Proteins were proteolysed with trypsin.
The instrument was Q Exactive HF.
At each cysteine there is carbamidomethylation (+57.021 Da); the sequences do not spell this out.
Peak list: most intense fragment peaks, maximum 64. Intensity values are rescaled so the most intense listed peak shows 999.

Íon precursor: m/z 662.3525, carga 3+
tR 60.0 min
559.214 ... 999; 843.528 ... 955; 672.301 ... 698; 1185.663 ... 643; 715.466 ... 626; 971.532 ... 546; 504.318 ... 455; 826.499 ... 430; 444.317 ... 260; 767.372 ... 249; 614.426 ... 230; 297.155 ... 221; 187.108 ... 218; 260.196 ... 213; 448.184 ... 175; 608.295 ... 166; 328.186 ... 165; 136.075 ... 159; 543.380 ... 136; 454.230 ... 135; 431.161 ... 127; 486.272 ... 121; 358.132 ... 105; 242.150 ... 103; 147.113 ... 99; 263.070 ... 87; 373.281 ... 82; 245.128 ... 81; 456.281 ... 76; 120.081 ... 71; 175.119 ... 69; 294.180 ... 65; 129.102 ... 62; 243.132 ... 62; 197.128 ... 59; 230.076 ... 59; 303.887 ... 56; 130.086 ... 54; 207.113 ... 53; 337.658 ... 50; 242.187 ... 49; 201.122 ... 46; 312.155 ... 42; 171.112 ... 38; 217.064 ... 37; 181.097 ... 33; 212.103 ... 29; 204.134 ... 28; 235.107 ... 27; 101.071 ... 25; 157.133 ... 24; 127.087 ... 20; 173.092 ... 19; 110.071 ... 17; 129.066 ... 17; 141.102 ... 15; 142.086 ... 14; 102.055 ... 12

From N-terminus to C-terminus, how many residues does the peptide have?
A total of 18 residues.

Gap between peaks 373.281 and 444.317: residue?
The interval measures 71.036 and matches alanine (A), residue mass 71.037.

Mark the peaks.
559.214: b5
843.528: y8
672.301: b6
1185.663: y11
715.466: y7
826.499: y8-NH3
444.317: y4
614.426: y6
297.155: PAQ internal
260.196: y2
543.380: y5
431.161: b4
242.150: QI internal
147.113: y1
263.070: b2
373.281: y3
129.102: y1-H2O
230.076: ND internal
130.086: y1-NH3
242.187: y2-H2O
171.112: AV internal
101.071: Q immonium
173.092: TA internal

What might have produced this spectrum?
  M[Oxidation]DPAQIQNDIQTAVALLK | high

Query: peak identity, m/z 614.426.
m/z: 614.426 | Ion: y6 | Description: the last 6 residues (AVALLK), charge 1+